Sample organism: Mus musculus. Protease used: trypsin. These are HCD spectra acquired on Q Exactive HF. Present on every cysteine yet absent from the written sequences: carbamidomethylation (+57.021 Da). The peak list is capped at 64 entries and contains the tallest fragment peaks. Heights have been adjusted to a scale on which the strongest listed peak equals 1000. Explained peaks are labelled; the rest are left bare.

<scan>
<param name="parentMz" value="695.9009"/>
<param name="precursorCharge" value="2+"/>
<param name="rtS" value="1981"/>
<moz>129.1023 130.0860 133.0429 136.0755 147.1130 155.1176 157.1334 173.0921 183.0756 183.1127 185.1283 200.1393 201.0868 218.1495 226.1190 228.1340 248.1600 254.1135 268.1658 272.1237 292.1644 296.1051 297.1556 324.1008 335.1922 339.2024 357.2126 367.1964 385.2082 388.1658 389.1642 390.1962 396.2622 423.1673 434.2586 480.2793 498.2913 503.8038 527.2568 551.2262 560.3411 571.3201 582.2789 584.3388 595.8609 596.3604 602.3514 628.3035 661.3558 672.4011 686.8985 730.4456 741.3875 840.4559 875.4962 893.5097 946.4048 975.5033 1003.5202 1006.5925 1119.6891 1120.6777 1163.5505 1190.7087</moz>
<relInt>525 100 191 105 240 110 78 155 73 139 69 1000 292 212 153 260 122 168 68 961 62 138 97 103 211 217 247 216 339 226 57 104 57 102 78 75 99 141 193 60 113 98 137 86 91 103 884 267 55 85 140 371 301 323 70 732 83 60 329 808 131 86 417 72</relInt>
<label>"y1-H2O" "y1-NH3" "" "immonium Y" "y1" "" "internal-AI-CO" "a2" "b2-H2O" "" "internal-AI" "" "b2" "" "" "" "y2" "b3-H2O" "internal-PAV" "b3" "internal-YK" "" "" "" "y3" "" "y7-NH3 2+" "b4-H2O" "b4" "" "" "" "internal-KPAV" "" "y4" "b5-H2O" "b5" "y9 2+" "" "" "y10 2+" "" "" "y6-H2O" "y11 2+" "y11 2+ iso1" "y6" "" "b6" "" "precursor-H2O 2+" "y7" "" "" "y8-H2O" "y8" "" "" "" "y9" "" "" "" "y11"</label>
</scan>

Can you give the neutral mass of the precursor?
Take the m/z, subtract 1.00728, multiply what remains by 2, and you get 1389.787 Da.

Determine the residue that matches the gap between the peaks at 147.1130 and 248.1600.
The spacing of 101.0470 matches threonine (T), whose residue mass is 101.0477.

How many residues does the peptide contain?
Peptide length = 13 residues.

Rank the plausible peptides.
EAAILYKPAVSTK
Estimated probability: 0.99
Competing matches: none found
Apparently also in the isolation window: NICYVITHGDAK (2+), giving 218.1495 [y2], 228.1340 [b2], 388.1658 [b3], 390.1962 [y4], 527.2568 [y5], 551.2262 [b4], 628.3035 [y6], 741.3875 [y7], 840.4559 [y8], 1003.5202 [y9], 1163.5505 [y10]